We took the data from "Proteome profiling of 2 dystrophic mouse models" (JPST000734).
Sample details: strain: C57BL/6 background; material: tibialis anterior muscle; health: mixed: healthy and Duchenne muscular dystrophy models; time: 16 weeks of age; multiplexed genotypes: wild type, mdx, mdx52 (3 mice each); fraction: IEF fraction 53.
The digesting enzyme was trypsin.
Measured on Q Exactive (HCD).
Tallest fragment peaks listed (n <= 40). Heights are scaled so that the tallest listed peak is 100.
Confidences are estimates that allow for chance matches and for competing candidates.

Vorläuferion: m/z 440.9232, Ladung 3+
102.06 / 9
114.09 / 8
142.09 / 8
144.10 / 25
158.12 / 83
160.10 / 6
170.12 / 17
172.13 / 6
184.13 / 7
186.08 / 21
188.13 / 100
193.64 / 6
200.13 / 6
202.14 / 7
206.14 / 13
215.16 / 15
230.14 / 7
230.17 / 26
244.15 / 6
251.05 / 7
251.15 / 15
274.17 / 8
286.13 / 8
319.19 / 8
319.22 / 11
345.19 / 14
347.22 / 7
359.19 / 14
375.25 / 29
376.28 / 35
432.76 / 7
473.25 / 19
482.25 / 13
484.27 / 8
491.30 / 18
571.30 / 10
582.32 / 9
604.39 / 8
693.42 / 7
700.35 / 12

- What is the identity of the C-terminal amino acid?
  Lysine [K].

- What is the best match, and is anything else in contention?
  1) (+229.16)-RDSELDK(+229.16) (very high)

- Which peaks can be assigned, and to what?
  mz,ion
102.06,imm(E)
193.64,b1++
230.17,intact tag
251.15,b2++
359.19,b4++
376.28,y1
473.25,b6++
484.27,b2-NH3
491.30,y2
571.30,b3-NH3
604.39,y3
700.35,b4-NH3

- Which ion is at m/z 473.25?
  The ion b6++ gives the peak at m/z 473.25; it corresponds to the first 6 residues (RDSELD), charge 2+.

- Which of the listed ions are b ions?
  b1, b2, b4 and b6.

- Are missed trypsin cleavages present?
  After R1; 1 in total.

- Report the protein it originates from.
  Protein phosphatase 1B (Ppm1b, P36993), residues 308 to 314.